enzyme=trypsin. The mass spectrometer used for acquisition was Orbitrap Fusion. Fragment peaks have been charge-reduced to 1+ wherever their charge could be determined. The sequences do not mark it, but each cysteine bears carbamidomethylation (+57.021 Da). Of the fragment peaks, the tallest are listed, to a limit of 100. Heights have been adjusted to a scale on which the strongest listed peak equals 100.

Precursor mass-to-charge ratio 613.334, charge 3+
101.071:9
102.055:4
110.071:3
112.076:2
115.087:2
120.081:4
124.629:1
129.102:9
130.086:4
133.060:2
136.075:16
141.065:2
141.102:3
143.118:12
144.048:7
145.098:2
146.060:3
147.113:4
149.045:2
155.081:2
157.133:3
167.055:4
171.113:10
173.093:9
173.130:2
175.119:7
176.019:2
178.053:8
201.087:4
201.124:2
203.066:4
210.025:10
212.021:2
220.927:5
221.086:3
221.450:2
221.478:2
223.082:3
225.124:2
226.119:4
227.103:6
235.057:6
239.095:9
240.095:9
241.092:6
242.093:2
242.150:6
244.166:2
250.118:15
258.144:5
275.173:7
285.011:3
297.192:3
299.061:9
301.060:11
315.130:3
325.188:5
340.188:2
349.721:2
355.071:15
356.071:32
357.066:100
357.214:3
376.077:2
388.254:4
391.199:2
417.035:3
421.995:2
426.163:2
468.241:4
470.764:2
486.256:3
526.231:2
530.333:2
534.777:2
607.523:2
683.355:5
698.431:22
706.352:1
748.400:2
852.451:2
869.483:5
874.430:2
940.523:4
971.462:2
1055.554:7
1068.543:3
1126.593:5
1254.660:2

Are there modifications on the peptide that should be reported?
No, nothing to report.

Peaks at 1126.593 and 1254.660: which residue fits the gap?
Delta = 128.067; match: glutamine (Q) (residue mass 128.059).

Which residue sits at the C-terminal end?
That is arginine (R).

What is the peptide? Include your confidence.
VATALQQADAGNPANLKR - very high, 98%

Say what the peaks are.
ion	m/z
y_1	175.119
y_4	530.333
y_6	698.431
y_6++	349.721
y_8	869.483
y_9	940.523
y_9++	470.764
y_10	1055.554
y_11	1126.593
y_12	1254.660
y_14++	748.400
b_2	171.113
y_13-NH3++	683.355
b_4-H2O	325.188
a_2	143.118
a_3	244.166
immonium Q	101.071

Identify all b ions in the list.
b2.

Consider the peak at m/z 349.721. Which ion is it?
At m/z 349.721 the ion is y_6++, which denotes the last 6 residues (PANLKR), charge 2+.

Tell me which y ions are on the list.
y1, y4, y6, y8, y9, y10, y11, y12 and y14.

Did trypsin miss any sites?
Yes; the enzyme missed 1, after K17.